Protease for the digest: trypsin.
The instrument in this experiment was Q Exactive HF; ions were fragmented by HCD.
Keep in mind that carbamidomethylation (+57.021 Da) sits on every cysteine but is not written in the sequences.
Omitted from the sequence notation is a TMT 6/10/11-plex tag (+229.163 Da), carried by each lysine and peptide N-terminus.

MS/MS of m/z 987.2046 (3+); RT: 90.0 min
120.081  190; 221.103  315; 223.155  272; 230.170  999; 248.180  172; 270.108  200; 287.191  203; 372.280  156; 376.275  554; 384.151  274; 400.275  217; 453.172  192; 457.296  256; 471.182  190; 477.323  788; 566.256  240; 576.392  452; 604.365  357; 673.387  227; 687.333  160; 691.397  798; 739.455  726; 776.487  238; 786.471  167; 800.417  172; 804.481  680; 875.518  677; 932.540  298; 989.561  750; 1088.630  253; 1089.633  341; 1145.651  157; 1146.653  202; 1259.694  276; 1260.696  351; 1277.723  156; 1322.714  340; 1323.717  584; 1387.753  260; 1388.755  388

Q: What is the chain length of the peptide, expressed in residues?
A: A total of 25 residues.

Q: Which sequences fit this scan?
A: GLGFSIAGGVGNQHIPGDNSIYVTK
Confidence in the match: 0.99

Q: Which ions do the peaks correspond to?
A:
mz,ion
120.081,immonium F
230.170,whole tag
270.108,internal-PGD
287.191,b(1)
372.280,a(2)
376.275,y(1)
384.151,internal-PGDN
400.275,b(2)
457.296,b(3)
471.182,internal-PGDNS
477.323,y(2)
576.392,y(3)
604.365,b(4)
673.387,b(5)-H2O
691.397,b(5)
739.455,y(4)
776.487,a(6)
786.471,b(6)-H2O
804.481,b(6)
875.518,b(7)
932.540,b(8)
989.561,b(9)
1088.630,b(10)
1089.633,b(10) iso1
1145.651,b(11)
1146.653,b(11) iso1
1259.694,b(12)
1260.696,b(12) iso1
1322.714,y(10)
1387.753,b(13)
1388.755,b(13) iso1

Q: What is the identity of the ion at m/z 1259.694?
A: m/z 1259.694: b(12), the first 12 residues (GLGFSIAGGVGN), charge 1+.

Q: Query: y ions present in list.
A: y1, y2, y3, y4 and y10.

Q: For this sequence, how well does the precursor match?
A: Referenced to the computed m/z of 987.2062, the error is -1.7 ppm.

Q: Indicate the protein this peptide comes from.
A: Disks large homolog 2 (Dlg2, Q91XM9), residues 202 to 226; it is shared, with other genes numbering 5.